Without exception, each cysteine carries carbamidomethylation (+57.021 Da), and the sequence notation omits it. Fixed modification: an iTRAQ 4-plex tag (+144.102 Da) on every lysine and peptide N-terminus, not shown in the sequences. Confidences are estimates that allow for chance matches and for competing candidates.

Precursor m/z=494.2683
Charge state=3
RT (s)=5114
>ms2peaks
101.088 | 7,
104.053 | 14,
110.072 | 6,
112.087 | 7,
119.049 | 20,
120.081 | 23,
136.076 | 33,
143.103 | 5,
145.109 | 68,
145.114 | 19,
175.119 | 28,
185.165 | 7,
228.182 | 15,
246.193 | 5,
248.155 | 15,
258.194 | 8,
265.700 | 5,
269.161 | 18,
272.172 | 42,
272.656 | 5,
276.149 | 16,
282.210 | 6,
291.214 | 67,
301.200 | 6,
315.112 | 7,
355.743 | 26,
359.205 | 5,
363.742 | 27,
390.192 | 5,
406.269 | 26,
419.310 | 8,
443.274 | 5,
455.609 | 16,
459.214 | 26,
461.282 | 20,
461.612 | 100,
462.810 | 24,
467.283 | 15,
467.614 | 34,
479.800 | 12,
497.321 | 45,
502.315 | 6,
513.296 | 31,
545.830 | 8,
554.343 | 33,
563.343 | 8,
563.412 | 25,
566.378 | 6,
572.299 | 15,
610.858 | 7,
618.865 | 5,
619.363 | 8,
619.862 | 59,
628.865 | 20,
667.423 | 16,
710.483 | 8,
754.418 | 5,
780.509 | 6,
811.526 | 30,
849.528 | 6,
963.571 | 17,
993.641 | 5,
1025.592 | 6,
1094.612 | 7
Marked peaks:
| m/z | ion |
|---|---|
| 291.214 | y1 |
| 563.412 | y2 |
| 282.210 | y2++ |
| 710.483 | y3 |
| 355.743 | y3++ |
| 811.526 | y4 |
| 406.269 | y4++ |
| 462.810 | y5++ |
| 276.149 | b1 |
| 390.192 | b2 |
| 993.641 | y6-H3PO4 |
| 497.321 | y6-H3PO4++ |
| 554.343 | y7-H3PO4++ |
| 459.214 | b3-H3PO4 |
| 572.299 | b4-H3PO4 |
| 248.155 | a1 |
| 461.612 | parent-H3PO4+++ |
| 104.053 | M immonium |
| 120.081 | F immonium |
| 145.109 | cleaved tag |
ID: MNS[Phospho]LTFKK (prob. 0.99)
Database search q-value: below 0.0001
Order not fixed by the main ion series: none

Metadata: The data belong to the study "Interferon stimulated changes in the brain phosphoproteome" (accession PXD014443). The biological material was derived from Mus musculus. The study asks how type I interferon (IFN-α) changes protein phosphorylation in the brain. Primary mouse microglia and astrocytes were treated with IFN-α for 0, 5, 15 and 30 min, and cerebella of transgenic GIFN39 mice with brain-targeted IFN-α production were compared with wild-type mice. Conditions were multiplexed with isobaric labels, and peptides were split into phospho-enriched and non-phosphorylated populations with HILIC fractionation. Experimental condition: material: primary astrocytes; extract: singly phosphorylated peptides; fraction: 2. Peptides were produced with trypsin as the protease. The data come from Q Exactive.